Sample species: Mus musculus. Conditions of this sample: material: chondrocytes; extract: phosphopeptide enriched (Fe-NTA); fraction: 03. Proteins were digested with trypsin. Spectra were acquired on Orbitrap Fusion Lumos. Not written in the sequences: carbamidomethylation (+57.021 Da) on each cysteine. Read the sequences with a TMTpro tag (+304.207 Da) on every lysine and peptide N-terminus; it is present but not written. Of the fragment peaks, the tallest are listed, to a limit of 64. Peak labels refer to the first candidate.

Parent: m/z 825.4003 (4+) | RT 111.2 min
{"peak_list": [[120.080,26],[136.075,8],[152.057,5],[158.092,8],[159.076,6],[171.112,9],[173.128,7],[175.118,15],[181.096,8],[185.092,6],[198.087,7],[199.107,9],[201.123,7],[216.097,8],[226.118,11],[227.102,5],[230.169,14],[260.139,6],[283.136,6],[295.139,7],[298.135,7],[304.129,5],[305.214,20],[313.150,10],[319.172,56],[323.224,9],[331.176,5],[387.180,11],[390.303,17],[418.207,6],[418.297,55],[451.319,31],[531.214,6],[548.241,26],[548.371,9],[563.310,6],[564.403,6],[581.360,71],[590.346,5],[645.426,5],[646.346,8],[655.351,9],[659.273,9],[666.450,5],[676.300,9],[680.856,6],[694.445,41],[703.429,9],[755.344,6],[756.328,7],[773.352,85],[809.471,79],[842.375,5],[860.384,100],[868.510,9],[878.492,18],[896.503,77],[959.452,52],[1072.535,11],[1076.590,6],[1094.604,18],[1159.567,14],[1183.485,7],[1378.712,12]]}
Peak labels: imm F at 120.080 | imm Y at 136.075 | y1-NH3 at 158.092 | SA internal at 159.076 | PT-CO internal at 171.112 | IS-CO internal at 173.128 | y1 at 175.118 | PT-H2O internal at 181.096 | SP internal at 185.092 | TN-H2O internal at 198.087 | PT internal at 199.107 | IS internal at 201.123 | TN internal at 216.097 | PQ internal at 226.118 | PTN-H2O internal at 295.139 | cleaved tag at 305.214 | PTN internal at 313.150 | y3 at 319.172 | y8 2+ at 387.180 | a1 at 390.303 | b1 at 418.297 | y6-NH3 at 531.214 | y6 at 548.241 | b2 at 581.360 | y7-NH3 at 659.273 | a3 at 666.450 | y7 at 676.300 | b3 at 694.445 | y8-H2O at 755.344 | y8-NH3 at 756.328 | y8 at 773.352 | b4 at 809.471 | y9-H2O at 842.375 | y9 at 860.384 | a5 at 868.510 | b5-H2O at 878.492 | b5 at 896.503 | y10 at 959.452 | y11 at 1072.535 | b7-H2O at 1076.590 | b7 at 1094.604 | y12 at 1159.567 | b10-H3PO4 at 1378.712
Interpretation: IYIDSPTNTS(ph)ISAASFSSLVSPQGGDGSR
Estimated confidence: 0.20
Could also be: IYIDSPTNTSIS(ph)AASFSSLVSPQGGDGSR (0.20); IYIDSPTNTSISAAS(ph)FSSLVSPQGGDGSR (0.20); IYIDSPTNTSISAASFS(ph)SLVSPQGGDGSR (0.15); something unlisted (0.25)
Positional isomers that this scan does not fully resolve.
Observed mass: 3297.572 Da